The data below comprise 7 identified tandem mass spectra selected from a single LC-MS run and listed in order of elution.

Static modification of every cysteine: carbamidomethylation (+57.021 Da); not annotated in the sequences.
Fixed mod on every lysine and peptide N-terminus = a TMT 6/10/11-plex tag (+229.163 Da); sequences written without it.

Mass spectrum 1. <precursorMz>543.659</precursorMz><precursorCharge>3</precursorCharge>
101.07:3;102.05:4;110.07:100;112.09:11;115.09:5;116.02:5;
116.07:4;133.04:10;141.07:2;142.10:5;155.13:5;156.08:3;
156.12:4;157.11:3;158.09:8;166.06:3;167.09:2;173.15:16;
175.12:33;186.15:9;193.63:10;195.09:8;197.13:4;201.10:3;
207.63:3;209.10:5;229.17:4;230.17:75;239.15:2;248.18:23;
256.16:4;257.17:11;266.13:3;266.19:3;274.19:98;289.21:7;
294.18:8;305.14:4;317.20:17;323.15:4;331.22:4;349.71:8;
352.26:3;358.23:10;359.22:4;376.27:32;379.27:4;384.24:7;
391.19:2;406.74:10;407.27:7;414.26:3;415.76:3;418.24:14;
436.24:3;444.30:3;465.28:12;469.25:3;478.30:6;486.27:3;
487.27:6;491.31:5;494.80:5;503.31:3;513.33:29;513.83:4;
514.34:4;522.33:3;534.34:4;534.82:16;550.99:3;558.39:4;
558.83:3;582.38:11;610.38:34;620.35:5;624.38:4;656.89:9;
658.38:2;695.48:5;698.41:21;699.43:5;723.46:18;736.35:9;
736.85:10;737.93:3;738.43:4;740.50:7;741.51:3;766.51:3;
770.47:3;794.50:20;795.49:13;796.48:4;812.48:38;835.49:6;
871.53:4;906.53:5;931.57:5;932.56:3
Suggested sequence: SPPVIAHGQHK - 99%
Molecular formula: C68[13C]8H123N19[15N]2O18; Intensity explained: 45%; Protein's organism: Bos taurus; Precursor neutral mass: 1627.955 Da; Residues whose order the peaks leave open: P3-V4
Ions assigned: 101.07: Imm-Q | 110.07: Imm-H | 230.17: tag ion | 257.17: y2^2 | 266.13: int AHG | 289.21: a1 | 294.18: int PPV | 317.20: b1 | 323.15: int HGQ | 349.71: y4^2 | 376.27: y1 | 407.27: int PPVI | 414.26: b2 | 418.24: y5^2 | 478.30: int PPVIA | 494.80: b8^2 | 513.33: y2 | 558.83: b9^2 | 582.38: a4 | 610.38: b4 | 656.89: y10^2 | 698.41: y4 | 723.46: b5 | 794.50: b6 | 931.57: b7

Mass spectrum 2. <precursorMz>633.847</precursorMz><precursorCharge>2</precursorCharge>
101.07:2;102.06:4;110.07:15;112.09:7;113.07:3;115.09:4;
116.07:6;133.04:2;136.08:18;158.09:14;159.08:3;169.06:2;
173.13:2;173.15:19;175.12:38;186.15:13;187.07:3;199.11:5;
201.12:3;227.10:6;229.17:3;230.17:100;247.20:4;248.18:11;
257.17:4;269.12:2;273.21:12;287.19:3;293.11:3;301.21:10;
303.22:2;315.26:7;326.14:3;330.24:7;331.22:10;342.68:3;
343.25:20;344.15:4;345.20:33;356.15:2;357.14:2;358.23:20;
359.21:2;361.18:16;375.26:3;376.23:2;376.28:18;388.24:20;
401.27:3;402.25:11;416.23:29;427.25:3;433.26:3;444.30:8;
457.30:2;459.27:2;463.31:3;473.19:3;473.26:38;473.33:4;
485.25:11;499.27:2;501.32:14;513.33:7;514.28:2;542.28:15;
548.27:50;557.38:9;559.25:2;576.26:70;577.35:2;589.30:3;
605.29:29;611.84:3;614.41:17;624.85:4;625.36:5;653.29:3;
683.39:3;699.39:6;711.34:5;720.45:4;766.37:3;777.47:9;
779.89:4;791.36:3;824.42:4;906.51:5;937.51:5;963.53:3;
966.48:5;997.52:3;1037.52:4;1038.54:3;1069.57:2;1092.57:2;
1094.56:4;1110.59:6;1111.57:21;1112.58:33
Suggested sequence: ATVIYEGER - 99%
Molecular formula: C53[13C]4H92N13[15N]O18; Intensity explained: 31%; Protein's organism: Bos taurus; Precursor neutral mass: 1265.679 Da; Residues whose order the peaks leave open: none
Ions assigned: 102.06: Imm-E | 112.09: Imm-R-NH3 | 136.08: Imm-Y | 158.09: y1-NH3 | 175.12: y1 | 230.17: tag ion | 273.21: a1 | 301.21: b1 | 344.15: y3-NH3 | 361.18: y3 | 402.25: b2 | 473.33: a3 | 501.32: b3 | 614.41: b4 | 624.85: parent-H2O^2 | 653.29: y5 | 766.37: y6 | 777.47: b5 | 906.51: b6 | 963.53: b7 | 966.48: y8 | 1092.57: b8

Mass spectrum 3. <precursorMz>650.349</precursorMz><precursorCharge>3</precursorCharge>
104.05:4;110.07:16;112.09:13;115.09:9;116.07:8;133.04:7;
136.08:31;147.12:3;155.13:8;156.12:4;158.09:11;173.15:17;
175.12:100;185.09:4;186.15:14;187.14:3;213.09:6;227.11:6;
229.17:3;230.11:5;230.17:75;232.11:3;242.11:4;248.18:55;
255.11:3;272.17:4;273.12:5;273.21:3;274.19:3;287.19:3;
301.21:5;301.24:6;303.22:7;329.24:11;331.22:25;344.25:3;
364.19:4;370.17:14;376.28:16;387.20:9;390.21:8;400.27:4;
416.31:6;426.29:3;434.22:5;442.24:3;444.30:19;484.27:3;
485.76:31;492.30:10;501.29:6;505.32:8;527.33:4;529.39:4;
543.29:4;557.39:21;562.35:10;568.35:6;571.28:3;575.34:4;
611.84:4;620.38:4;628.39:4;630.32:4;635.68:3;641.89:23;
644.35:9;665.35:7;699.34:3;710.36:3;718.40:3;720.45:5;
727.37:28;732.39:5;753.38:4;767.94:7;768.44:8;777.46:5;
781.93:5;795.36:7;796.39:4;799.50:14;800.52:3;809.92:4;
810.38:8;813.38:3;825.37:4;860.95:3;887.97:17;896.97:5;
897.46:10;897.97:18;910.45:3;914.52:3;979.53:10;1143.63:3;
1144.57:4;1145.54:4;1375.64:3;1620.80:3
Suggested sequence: TIIYGDSSRPSGVPDR - 99%
Molecular formula: C81[13C]4H138N23[15N]O28; Intensity explained: 52%; Protein's organism: Bos taurus; Precursor neutral mass: 1948.025 Da; Residues whose order the peaks leave open: D6-S7, P14-D15
Ions assigned: 112.09: Imm-R-NH3 | 136.08: Imm-Y | 158.09: y1-NH3 | 175.12: y1 | 185.09: int PS | 213.09: int PD | 230.17: tag ion | 242.11: int PSG | 273.12: y2-NH3 | 303.22: a1 | 331.22: b1 | 364.19: y7^2 | 370.17: y3-NH3 | 387.20: y3 | 416.31: a2 | 426.29: b2-H2O | 442.24: y8^2 | 444.30: b2 | 485.76: y9^2 | 529.39: a3 | 543.29: y5 | 557.39: b3 | 611.84: b9^2 | 630.32: y6 | 644.35: parent-H2O^3 | 710.36: y7-NH3 | 720.45: b4 | 727.37: y7 | 732.39: b12^2 | 753.38: y14^2 | 777.46: b5 | 781.93: b13^2 | 809.92: y15^2 | 887.97: b15^2 | 979.53: b7 | 1375.64: y13-NH3

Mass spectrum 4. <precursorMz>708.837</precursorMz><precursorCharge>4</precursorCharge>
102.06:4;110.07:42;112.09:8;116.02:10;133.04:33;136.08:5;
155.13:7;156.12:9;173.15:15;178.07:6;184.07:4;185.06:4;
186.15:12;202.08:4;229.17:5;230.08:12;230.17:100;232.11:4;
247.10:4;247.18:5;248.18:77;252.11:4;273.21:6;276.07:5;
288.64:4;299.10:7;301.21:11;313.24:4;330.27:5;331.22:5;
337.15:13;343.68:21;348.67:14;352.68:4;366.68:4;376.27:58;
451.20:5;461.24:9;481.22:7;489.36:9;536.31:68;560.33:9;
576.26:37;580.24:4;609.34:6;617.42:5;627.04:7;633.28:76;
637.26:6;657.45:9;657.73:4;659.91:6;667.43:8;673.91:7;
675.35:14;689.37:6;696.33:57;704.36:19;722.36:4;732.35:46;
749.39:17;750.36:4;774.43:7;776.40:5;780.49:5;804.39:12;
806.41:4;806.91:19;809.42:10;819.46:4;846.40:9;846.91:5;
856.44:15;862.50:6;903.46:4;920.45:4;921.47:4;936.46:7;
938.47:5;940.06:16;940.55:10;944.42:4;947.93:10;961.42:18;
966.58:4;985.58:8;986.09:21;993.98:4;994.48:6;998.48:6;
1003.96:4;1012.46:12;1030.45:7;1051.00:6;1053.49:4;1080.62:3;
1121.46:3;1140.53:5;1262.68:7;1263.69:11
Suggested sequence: ACDGVNDCVDKSDELCCK - 99%
Molecular formula: C105[13C]12H193N28[15N]3O41S4; Intensity explained: 59%; Protein's organism: Bos taurus; Precursor neutral mass: 2831.319 Da; Residues whose order the peaks leave open: none
Ions assigned: 102.06: Imm-E | 133.04: Imm-C(cam) | 202.08: int ND-CO | 230.08: int ND | 230.17: tag ion | 273.21: a1 | 276.07: int CD | 301.21: b1 | 348.67: y3^2 | 376.27: y1 | 461.24: b2 | 536.31: y2 | 560.33: int DKS | 576.26: b3 | 633.28: b4 | 675.35: int DKSD | 689.37: int KSDE | 696.33: y3 | 704.36: a5 | 732.35: b5 | 749.39: y8^2 | 806.91: y9^2 | 809.42: y4 | 846.40: b6 | 846.91: b11^2 | 856.44: y10^2 | 920.45: y5-H2O | 936.46: y11^2 | 938.47: y5 | 947.93: b13^2 | 961.42: b7 | 993.98: y12^2 | 994.48: y12^2 M+1 | 1003.96: b14-NH3^2 | 1012.46: b14^2 | 1051.00: y13^2 | 1053.49: y6 | 1121.46: b8 | 1140.53: y7

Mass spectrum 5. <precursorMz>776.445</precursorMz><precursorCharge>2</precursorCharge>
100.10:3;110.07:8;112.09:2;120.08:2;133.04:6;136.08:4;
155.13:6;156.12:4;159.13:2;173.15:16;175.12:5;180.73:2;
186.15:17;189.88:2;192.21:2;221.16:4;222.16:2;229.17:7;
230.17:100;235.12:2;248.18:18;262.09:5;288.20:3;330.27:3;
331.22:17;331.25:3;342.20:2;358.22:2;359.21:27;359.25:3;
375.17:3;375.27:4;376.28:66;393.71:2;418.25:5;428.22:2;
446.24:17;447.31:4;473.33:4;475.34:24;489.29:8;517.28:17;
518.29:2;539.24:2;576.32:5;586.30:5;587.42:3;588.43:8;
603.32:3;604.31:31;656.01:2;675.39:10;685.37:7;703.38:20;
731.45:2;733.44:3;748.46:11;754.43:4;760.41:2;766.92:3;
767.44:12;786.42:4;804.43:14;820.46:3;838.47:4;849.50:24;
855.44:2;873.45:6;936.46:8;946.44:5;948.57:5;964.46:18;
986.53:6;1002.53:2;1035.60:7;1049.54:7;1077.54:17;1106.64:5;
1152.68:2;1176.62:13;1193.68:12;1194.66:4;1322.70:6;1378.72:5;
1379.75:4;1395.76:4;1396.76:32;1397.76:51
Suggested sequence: ESASVTCLVK - 99%
Molecular formula: C61[13C]8H120N14[15N]2O21S; Intensity explained: 65%; Precursor neutral mass: 1550.875 Da; Residues whose order the peaks leave open: none
Ions assigned: 133.04: Imm-C(cam) | 230.17: tag ion | 262.09: int TC | 331.22: a1 | 359.21: b1 | 359.25: y1-NH3 | 375.17: int TCL | 376.28: y1 | 418.25: a2 | 446.24: b2 | 475.34: y2 | 489.29: a3 | 517.28: b3 | 576.32: a4 | 586.30: b4-H2O | 588.43: y3 | 604.31: b4 | 675.39: a5 | 685.37: b5-H2O | 703.38: b5 | 748.46: y4 | 767.44: parent-H2O^2 | 786.42: b6-H2O | 804.43: b6 | 849.50: y5 | 936.46: a7 | 946.44: b7-H2O | 948.57: y6 | 964.46: b7 | 1035.60: y7 | 1049.54: a8 | 1077.54: b8 | 1106.64: y8 | 1176.62: b9 | 1193.68: y9

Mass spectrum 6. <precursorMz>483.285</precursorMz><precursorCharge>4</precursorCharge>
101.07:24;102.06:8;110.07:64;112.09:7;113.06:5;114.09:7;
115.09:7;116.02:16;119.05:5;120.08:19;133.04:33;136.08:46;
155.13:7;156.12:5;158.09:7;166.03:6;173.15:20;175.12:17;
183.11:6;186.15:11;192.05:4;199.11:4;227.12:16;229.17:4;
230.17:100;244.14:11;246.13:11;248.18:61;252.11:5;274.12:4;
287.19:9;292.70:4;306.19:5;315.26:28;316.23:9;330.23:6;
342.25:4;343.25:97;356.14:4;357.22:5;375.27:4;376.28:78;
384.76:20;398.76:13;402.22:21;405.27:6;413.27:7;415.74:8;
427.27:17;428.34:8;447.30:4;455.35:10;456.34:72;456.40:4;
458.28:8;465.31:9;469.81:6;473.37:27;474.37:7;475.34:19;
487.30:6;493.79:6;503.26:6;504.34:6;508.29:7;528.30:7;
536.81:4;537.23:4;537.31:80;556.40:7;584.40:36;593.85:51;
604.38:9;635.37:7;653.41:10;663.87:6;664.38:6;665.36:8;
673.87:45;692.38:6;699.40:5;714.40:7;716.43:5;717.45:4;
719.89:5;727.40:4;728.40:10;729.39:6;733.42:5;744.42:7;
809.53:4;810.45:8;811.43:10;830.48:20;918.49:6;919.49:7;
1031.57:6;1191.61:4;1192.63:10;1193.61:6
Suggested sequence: LLQCLSRPEEVK - 99%
Molecular formula: C79[13C]8H150N20[15N]2O24S; Intensity explained: 55%; Protein's organism: Bos taurus; Precursor neutral mass: 1929.111 Da; Residues whose order the peaks leave open: none
Ions assigned: 101.07: Imm-Q | 102.06: Imm-E | 112.09: Imm-R-NH3 | 133.04: Imm-C(cam) | 230.17: tag ion | 244.14: int SR | 246.13: int CL-CO | 274.12: int CL | 315.26: a1 | 343.25: b1 | 356.14: int PEE | 357.22: int LSR | 376.28: y1 | 415.74: y5^2 | 428.34: a2 | 456.34: b2 | 475.34: y2 | 493.79: y6^2 | 528.30: y7-H2O^2 | 537.31: y7^2 | 556.40: a3 | 584.40: b3 | 593.85: y8^2 | 604.38: y3 | 663.87: b9^2 | 664.38: b9^2 M+1 | 665.36: y9-NH3^2 | 673.87: y9^2 | 719.89: b10-NH3^2 | 727.40: b4-NH3 | 728.40: b10^2 | 729.39: y10-NH3^2 | 733.42: y4 | 744.42: b4 | 830.48: y5

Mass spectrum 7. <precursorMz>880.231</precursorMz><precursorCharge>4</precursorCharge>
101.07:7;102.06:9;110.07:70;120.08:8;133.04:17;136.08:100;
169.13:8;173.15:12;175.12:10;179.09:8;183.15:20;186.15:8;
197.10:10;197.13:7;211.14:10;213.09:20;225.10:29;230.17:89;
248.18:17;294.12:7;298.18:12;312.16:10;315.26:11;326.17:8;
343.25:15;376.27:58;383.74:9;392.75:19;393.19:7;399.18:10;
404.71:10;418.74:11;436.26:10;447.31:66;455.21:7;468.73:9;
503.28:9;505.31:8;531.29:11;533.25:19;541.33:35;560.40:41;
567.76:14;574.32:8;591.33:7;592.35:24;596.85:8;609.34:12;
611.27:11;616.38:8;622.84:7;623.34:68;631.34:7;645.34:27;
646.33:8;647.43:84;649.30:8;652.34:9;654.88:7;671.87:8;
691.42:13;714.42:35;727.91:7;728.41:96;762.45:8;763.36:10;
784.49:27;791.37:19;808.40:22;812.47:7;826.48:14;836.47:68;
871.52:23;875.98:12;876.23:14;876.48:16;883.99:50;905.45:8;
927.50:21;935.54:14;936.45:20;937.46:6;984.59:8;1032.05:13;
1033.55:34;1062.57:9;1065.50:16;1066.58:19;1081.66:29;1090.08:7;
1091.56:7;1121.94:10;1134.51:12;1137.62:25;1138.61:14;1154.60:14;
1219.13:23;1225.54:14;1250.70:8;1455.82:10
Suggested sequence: LCAGCPKPIPVDSPDLEEPLSHSIAK - 99%
Molecular formula: C147[13C]12H260N35[15N]3O46S2; Intensity explained: 62%; Protein's organism: Bos taurus; Precursor neutral mass: 3516.895 Da; Residues whose order the peaks leave open: P6-K7, P10-V11, P14-D15
Ions assigned: 102.06: Imm-E | 110.07: Imm-H | 133.04: Imm-C(cam) | 169.13: int PV-CO | 183.15: int PI-CO | 197.10: int SH-CO | 197.13: int PV | 211.14: int PI | 213.09: int PD | 225.10: int SH | 230.17: tag ion | 298.18: int PLS | 315.26: a1 | 326.17: int PDL | 343.25: b1 | 376.27: y1 | 383.74: y5-H2O^2 | 392.75: y5^2 | 399.18: int PVDS | 436.26: y6^2 | 447.31: y2 | 455.21: int PDLE | 503.28: b2 | 541.33: y8^2 | 560.40: y3 | 574.32: b3 | 596.85: y9-H2O^2 | 611.27: int PVDSPD | 623.34: b7^2 | 631.34: b4 | 647.43: y4 | 671.87: b8^2 | 728.41: b9^2 | 784.49: y5 | 791.37: b5 | 826.48: b11^2 | 871.52: y6 | 875.98: parent-NH3^4 | 876.23: parent-NH3^4 M+1 | 876.48: y14^2 | 883.99: b12^2 | 927.50: b13^2 | 984.59: y7 | 1032.05: y17^2 | 1033.55: b15^2 | 1081.66: y8 | 1090.08: b16^2 | 1154.60: b17^2 | 1219.13: b18^2 | 1455.82: b9
Likely also present: SVDNYQECYLAMVPSHAVVAR (3+, m/z 880.10): 175.12: y1 | 531.29: b3 | 645.34: b4 | 808.40: b5 | 836.47: y8 | 935.54: y9 | 1065.50: b7 | 1066.58: y10 | 1137.62: y11 | 1225.54: b8 | 1250.70: y12

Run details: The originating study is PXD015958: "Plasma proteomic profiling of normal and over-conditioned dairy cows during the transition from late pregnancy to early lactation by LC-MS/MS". The material is from Bos taurus. The study asks how the plasma proteome of dairy cows changes during the transition from late pregnancy to early lactation, and whether it differs between over-conditioned (high body condition score) and normal cows. Plasma from 5 cows per group at days -49, +7 and +21 relative to calving was measured by TMT 10plex quantitative proteomics, with a pooled internal standard in each plex. Experimental condition: strain: Holstein; material: blood plasma. Enzyme: trypsin. Data were collected on Q Exactive Plus.